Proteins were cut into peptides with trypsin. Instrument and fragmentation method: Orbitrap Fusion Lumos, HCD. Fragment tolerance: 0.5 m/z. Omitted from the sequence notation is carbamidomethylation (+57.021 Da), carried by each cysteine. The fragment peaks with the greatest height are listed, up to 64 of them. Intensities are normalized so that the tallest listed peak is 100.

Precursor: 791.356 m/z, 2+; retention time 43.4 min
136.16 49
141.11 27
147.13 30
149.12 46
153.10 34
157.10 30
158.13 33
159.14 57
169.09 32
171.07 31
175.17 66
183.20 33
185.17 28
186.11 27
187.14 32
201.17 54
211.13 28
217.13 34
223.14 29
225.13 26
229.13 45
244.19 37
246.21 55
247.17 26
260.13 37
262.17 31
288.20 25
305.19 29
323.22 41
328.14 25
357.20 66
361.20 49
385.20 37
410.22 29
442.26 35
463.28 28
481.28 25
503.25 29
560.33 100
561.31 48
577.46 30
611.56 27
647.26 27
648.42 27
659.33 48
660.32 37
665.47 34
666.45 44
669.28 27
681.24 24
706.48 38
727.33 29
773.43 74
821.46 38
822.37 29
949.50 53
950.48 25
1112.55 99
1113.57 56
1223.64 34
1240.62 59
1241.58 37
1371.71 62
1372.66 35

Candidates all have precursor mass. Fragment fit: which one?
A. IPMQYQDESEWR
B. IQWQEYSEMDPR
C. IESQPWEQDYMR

A fits best.

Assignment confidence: 0.99
Ions assigned:
imm Y 136.16
y(1)-H2O 157.10
imm W 159.14
y(1) 175.17
a(2) 183.20
b(2) 211.13
y(2) 361.20
y(4) 577.46
y(5) 706.48
y(6) 821.46
y(7) 949.50
y(7) 13C 950.48
y(8) 1112.55
y(8) 13C 1113.57
y(9) 1240.62
y(9) 13C 1241.58
y(10) 1371.71
y(10) 13C 1372.66